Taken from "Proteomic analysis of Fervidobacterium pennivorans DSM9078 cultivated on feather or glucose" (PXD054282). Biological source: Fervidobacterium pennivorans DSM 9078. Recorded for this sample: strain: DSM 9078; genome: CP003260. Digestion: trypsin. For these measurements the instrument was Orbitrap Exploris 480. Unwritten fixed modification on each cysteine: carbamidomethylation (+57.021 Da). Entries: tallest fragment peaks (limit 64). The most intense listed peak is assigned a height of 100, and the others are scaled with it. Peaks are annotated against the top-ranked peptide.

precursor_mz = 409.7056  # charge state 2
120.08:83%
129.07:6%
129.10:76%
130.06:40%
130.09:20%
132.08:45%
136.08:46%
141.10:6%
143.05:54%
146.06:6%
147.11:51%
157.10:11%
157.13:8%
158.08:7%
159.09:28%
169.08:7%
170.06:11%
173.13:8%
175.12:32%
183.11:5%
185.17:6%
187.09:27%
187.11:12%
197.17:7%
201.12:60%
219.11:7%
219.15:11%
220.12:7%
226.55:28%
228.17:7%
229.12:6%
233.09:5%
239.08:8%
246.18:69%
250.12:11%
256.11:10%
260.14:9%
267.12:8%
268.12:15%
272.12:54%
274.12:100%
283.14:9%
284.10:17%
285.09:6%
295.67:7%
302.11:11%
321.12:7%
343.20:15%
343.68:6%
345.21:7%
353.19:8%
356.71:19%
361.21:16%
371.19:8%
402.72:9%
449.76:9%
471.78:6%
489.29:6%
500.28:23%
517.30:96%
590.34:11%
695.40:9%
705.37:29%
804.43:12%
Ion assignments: 147.11: y1+ | 246.18: y2+ | 361.21: y3+ | 517.30: y5+ | 302.11: b2+ | 129.10: y1-H2O+ | 130.09: y1-NH3+ | 228.17: y2-H2O+ | 343.20: y3-H2O+ | 343.68: y6-NH3++ | 284.10: b2-H2O+ | 274.12: a2+ | 272.12: internal-GVD | 371.19: internal-GVDV | 159.09: immonium W
Sequences that fit:
1. DWGVDVK, highly likely, 95%
Mods: none | Chemical formula: C37H55N9O12 | Calculated monoisotopic mass: 817.3970 Da | Mass error: -0.5 ppm | Cleavages seen: 4 of 6 | Taxon: Fervidobacterium pennivorans | Observed mass: 817.397 Da